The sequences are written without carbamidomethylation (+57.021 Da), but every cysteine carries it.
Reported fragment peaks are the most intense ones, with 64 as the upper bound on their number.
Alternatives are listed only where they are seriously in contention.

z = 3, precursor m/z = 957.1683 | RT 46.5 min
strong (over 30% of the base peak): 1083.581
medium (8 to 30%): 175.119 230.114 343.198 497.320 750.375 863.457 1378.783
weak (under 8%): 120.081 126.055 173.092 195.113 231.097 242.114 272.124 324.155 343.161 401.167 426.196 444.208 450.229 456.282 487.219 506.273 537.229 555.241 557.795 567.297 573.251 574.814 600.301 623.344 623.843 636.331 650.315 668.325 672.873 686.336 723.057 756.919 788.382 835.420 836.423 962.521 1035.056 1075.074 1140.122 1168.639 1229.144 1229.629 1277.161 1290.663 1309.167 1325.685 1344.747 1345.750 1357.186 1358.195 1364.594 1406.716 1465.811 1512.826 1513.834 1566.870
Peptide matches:
1) ATSTTELPPEYLTSPLSQQSQLPPKR [highly likely, 90%]
PTMs: none | Calculated monoisotopic mass: 2868.4869 Da | Precursor error: -1.3 ppm | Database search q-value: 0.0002 | Taxon: Homo sapiens | Order not shown by the fragments: A1-T2, S3-E6, P9-L12, P15-L16, S17-L22, P23-K25
Fragment ions:
| m/z | ion |
|---|---|
| 173.092 | b2 |
| 175.119 | y1 |
| 195.113 | internal PP |
| 231.097 | internal TE |
| 242.114 | b3-H2O |
| 324.155 | internal PPE |
| 343.161 | b4-H2O |
| 444.208 | b5-H2O |
| 487.219 | internal PPEY |
| 497.320 | y4 |
| 573.251 | b6-H2O |
| 600.301 | internal PPEYL |
| 686.336 | b7-H2O |
| 1035.056 | y18 2+ |
| 1075.074 | y19-NH3 2+ |
| 1083.581 | y19 2+ |
| 1140.122 | y20 2+ |
| 1168.639 | y10 |
| 1378.783 | y12 |
| 1465.811 | y13 |
| 1566.870 | y14 |

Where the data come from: Recorded for this sample: material: SDS-PAGE gel band of immunoprecipitate; treatment: immunoprecipitation with monoclonal antibody; extract: antibody pull-down, in-gel digest. The peptides come from proteins digested with trypsin. MS/MS fragmentation: HCD.